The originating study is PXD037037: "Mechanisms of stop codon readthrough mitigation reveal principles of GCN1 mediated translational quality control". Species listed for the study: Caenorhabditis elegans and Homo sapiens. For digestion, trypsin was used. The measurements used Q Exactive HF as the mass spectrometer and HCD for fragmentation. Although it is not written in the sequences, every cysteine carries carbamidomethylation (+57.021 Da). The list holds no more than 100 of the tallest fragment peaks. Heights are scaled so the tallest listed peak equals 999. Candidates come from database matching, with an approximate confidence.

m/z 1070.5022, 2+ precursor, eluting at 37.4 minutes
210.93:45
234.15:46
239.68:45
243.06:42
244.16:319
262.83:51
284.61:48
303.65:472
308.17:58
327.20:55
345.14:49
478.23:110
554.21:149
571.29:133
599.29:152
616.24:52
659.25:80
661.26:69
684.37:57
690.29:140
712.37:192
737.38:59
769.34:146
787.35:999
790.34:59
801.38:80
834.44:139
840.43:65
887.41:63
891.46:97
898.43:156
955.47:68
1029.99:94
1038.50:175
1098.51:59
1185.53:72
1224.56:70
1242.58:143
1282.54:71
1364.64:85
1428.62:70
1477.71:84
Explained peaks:
* 244.16 = y2 +PK
* 478.23 = y4 +SM(ox)
* 801.38 = y7 +PPE
* 898.43 = y8 +P
* 1428.62 = y13
* 599.29 = b5
* 712.37 = b6 +L
* 840.43 = b7 +Q
* 1098.51 = b9 +EE
* 1242.58 = b11 +SG
* 327.20 = y3-64
* 737.38 = y7-64
* 834.44 = y8-64
* 891.46 = y9-64
* 1477.71 = y14-64
* 1224.56 = b11-18
* 571.29 = a5
* 1038.50 = parent-64^2+
Top hit: LYQGHLQEESGPPPESM(ox)PK
Match probability: 99%
Elemental formula: C93H142N24O32S; Calculated monoisotopic mass: 2138.9943 Da; Precursor mass error: -2.1 ppm; Matched intensity: 41%; Source protein: Small ribosomal subunit protein mS40 (MRPS18B, Q9Y676); Location: 219-237